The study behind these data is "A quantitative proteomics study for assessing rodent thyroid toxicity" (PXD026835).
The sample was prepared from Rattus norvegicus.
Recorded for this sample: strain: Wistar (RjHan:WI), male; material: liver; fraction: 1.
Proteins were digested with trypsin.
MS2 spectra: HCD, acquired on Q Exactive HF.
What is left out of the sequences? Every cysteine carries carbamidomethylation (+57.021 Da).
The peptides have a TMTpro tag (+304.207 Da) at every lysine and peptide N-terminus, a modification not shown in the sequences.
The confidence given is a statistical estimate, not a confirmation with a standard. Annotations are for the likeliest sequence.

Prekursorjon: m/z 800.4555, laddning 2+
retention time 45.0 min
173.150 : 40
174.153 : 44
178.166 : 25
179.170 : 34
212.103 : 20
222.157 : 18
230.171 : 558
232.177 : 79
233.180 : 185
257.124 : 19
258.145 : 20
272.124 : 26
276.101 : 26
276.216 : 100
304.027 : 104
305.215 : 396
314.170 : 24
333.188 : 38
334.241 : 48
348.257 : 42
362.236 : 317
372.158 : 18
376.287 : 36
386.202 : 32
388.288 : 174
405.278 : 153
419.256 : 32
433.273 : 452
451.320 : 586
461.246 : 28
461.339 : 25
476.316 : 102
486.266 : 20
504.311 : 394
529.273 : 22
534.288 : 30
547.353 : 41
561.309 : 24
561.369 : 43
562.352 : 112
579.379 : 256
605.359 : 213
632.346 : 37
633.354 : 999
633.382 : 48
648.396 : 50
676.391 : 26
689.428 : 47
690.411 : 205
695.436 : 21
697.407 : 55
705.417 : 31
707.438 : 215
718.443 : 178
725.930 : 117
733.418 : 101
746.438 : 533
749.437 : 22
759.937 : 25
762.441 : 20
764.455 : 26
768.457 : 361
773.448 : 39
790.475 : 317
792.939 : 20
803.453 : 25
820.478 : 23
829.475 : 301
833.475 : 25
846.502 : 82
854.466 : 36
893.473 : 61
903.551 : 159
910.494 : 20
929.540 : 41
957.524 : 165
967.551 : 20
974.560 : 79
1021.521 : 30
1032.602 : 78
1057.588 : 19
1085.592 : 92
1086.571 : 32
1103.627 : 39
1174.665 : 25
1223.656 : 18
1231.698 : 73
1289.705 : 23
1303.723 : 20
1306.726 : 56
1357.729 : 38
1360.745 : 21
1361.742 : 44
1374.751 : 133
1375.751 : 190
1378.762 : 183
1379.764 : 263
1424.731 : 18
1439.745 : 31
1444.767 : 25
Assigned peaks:
mz,ion
257.124,internal-QQ
272.124,internal-AAE
276.101,internal-M[Oxidation]Q
305.215,tag ion
314.170,internal-AEL
334.241,a1
362.236,b1
405.278,a2
433.273,b2
451.320,y1
476.316,a3
504.311,b3
561.369,y2-H2O
562.352,y2-NH3
579.379,y2
605.359,a4
633.354,b4
689.428,y3-H2O
690.411,y3-NH3
707.438,y3
718.443,a5
746.438,b5
768.457,prec-CH4SO++
790.475,y4-CH4SO
829.475,b6-CH4SO
854.466,y4
893.473,b6
967.551,y5
1032.602,y6-CH4SO
1085.592,b8-CH4SO
Plausible peptides:
- GAAELM[Oxidation]QQK, 99%
Monoisotopic mass: 1598.8947 Da
Bonds covered: 8 of 8
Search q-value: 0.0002
Measured neutral mass: 1598.896 Da
Residues the ladder does not order: none